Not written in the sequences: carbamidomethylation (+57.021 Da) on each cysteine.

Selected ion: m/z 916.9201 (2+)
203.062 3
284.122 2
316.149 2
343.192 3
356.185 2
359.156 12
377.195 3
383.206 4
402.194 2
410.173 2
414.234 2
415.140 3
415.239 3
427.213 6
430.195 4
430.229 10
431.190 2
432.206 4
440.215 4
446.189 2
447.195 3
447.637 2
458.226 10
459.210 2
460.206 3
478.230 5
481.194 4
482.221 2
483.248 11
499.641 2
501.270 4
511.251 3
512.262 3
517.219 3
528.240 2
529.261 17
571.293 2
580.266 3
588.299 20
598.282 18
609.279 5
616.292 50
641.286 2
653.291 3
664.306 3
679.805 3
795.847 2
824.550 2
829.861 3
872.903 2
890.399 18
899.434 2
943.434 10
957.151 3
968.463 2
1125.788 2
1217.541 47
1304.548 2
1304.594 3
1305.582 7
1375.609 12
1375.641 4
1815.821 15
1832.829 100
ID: GVSDVASPETPEGETAMR (confidence 90%)
Theoretical neutral mass: 1831.8258 Da | Matched intensity: 70% | Bonds covered: 7 of 17 | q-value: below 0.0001 | Source protein: Cyclic di-GMP effector protein PopA (popA, A0A0H3C8I4) | Protein positions: 245-262 | Protein's organism: Caulobacter vibrioides | Order not shown by the fragments: G1-D4, P8-T10, P11-E12, G13-T15, A16-R18
Labelled peaks:
| m/z | ion |
|---|---|
| 1832.829 | p |
| 616.292 | b7 |
| 1217.541 | y11 |
| 588.299 | a7 |
| 598.282 | b7-H2O |
| 890.399 | y8 |
| 529.261 | b6 |
| 359.156 | b4 |
| 1375.609 | y13 |
| 430.229 | a5 |
| 458.226 | b5 |
| 943.434 | b10 |
| 609.279 | y11++ |
| 440.215 | b5-H2O |
| 511.251 | b6-H2O |
| 664.306 | y6 |
| 829.861 | y16-H2O++ |
| 377.195 | y3 |
| 679.805 | y13-NH3++ |
| 284.122 | int(PEG) |

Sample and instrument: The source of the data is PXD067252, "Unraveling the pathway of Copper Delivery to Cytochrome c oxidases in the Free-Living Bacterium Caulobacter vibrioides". Organism(s): Caulobacter vibrioides NA1000. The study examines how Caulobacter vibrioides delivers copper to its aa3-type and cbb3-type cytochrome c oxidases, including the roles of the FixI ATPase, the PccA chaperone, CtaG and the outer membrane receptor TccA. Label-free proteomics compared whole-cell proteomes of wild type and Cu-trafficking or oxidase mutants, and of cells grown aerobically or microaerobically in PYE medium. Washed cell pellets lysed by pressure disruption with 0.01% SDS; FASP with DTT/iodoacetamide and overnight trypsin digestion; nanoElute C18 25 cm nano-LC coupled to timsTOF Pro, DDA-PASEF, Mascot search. Sample conditions: strain: NA1000; material: whole cells. Enzyme: trypsin. The instrument used was timsTOF Pro.